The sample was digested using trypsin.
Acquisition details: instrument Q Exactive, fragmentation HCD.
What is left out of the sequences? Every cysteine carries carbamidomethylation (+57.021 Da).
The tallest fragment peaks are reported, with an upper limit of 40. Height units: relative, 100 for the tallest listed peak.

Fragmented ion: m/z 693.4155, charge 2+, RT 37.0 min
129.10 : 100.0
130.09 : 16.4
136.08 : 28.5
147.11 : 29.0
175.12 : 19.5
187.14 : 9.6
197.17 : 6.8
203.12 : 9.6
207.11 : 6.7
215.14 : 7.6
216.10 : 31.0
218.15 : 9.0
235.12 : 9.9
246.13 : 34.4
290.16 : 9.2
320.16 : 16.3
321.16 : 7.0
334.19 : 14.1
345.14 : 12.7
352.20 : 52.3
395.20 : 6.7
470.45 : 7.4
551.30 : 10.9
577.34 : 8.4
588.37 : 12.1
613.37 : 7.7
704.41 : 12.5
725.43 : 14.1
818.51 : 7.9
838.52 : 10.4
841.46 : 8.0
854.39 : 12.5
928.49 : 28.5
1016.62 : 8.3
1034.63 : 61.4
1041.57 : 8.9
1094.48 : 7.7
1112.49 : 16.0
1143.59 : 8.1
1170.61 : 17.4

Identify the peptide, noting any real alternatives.
* TLHPVIHSGILAK - confident

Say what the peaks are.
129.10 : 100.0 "y(1)-H2O"
130.09 : 16.4 "y(1)-NH3"
136.08 : 28.5 "?"
147.11 : 29.0 "y(1)"
175.12 : 19.5 "?"
187.14 : 9.6 "a(2)"
197.17 : 6.8 "?"
203.12 : 9.6 "?"
207.11 : 6.7 "?"
215.14 : 7.6 "b(2)"
216.10 : 31.0 "?"
218.15 : 9.0 "y(2)"
235.12 : 9.9 "?"
246.13 : 34.4 "?"
290.16 : 9.2 "?"
320.16 : 16.3 "?"
321.16 : 7.0 "?"
334.19 : 14.1 "b(3)-H2O"
345.14 : 12.7 "?"
352.20 : 52.3 "b(3)"
395.20 : 6.7 "?"
470.45 : 7.4 "?"
551.30 : 10.9 "?"
577.34 : 8.4 "y(11)-H2O++"
588.37 : 12.1 "y(6)"
613.37 : 7.7 "?"
704.41 : 12.5 "?"
725.43 : 14.1 "y(7)"
818.51 : 7.9 "?"
838.52 : 10.4 "y(8)"
841.46 : 8.0 "?"
854.39 : 12.5 "?"
928.49 : 28.5 "?"
1016.62 : 8.3 "y(10)-H2O"
1034.63 : 61.4 "y(10)"
1041.57 : 8.9 "?"
1094.48 : 7.7 "?"
1112.49 : 16.0 "?"
1143.59 : 8.1 "?"
1170.61 : 17.4 "?"

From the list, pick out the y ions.
y1, y2, y6, y7, y8 and y10.

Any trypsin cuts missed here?
None.